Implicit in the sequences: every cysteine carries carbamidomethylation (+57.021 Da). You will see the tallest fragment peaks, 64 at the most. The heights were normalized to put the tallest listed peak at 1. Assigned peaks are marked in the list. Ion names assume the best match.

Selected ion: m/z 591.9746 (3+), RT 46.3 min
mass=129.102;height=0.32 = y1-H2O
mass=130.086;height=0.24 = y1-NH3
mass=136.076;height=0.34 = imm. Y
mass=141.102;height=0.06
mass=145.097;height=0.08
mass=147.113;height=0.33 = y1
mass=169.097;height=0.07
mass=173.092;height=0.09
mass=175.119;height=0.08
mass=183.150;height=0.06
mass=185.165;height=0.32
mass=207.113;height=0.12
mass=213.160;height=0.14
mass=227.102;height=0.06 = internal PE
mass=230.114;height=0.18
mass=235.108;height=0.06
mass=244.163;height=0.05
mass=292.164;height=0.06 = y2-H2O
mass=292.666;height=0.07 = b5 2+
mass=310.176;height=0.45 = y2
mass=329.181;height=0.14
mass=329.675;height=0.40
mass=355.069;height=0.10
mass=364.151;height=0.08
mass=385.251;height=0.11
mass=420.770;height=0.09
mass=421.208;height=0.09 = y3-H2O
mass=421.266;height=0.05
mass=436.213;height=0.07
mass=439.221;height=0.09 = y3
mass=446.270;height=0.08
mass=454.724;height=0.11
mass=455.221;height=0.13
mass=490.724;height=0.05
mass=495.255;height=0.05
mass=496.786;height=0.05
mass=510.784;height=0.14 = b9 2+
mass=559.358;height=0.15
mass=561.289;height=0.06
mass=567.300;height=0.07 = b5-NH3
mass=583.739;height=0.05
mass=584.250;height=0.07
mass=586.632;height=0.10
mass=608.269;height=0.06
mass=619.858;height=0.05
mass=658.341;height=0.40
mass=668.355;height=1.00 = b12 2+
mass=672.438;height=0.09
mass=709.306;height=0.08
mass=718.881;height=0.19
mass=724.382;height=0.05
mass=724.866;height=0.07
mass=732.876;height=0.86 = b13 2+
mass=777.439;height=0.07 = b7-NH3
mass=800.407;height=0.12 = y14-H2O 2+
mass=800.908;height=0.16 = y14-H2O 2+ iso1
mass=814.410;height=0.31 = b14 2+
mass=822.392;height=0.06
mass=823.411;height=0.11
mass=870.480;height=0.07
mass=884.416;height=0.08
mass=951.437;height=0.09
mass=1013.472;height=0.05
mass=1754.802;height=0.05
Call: RSPSRPLPEVTDEYK, 99%
Modified residues: none
Formula: C77H124N22O26
Precursor mass error: -2.1 ppm
Explained intensity: 50%
Bond coverage: 5 of 14
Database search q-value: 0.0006
Protein's organism: Mus musculus

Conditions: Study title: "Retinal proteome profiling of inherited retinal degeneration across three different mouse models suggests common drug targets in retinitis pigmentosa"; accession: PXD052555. Taxon: Mus musculus. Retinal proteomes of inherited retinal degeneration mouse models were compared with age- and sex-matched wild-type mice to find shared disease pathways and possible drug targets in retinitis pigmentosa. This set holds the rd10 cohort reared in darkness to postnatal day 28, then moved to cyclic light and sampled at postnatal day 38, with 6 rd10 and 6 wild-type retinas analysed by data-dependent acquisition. Sample details: material: retina; genotype: wild type; health: healthy; time: postnatal day 38; setting: dark rearing to postnatal day 28, then cyclic light rearing for 9 days; sex: female. Digestion was done with trypsin. Which instrument and fragmentation? Q Exactive and HCD.